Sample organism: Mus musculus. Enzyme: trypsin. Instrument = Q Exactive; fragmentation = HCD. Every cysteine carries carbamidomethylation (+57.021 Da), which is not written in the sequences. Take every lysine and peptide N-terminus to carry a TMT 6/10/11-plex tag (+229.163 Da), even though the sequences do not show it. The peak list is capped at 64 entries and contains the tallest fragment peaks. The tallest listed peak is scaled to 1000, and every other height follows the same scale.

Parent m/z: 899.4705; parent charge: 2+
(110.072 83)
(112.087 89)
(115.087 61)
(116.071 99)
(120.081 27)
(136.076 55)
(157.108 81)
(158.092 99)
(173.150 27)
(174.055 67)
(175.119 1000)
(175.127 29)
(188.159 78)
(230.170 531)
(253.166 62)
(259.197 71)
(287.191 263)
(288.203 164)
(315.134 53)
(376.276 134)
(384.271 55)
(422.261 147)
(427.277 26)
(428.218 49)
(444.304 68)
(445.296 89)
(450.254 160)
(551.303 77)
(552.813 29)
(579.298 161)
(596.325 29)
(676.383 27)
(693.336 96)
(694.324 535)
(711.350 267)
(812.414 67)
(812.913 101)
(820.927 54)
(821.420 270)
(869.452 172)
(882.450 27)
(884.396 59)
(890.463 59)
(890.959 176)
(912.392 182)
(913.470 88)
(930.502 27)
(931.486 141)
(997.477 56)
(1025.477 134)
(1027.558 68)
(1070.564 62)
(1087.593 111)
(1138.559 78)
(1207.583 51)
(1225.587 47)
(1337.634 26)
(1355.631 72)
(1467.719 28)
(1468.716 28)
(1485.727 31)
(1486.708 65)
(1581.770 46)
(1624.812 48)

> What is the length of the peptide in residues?
Residue count: 12.

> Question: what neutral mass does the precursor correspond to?
1796.926 Da [(m/z − 1.00728) × 2].

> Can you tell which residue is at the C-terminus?
R, arginine.

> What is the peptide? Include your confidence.
GYEDW[Dioxidation]LLSEIRR [high, 90%]

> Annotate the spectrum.
175.12 y1, 694.32 b4, 230.17 intact tag, 287.19 b1, 912.39 b5, 890.96 precursor-NH3 2+, 579.30 b3, 450.25 b2, 422.26 a2, 1025.48 b6, 1087.59 y8-NH3, 812.91 b11 2+ isotope, 158.09 y1-NH3, 112.09 imm R-NH3, 157.11 y1-H2O, 1138.56 b7, 551.30 a3, 259.20 a1, 444.30 y3, 812.41 b11 2+, 884.40 a5, 890.46 precursor-H2O 2+, 997.48 a6, 136.08 imm Y, 1207.58 b8-H2O, 1225.59 b8, 552.81 y8 2+, 1467.72 b10, 1468.72 b10 isotope, 427.28 y3-NH3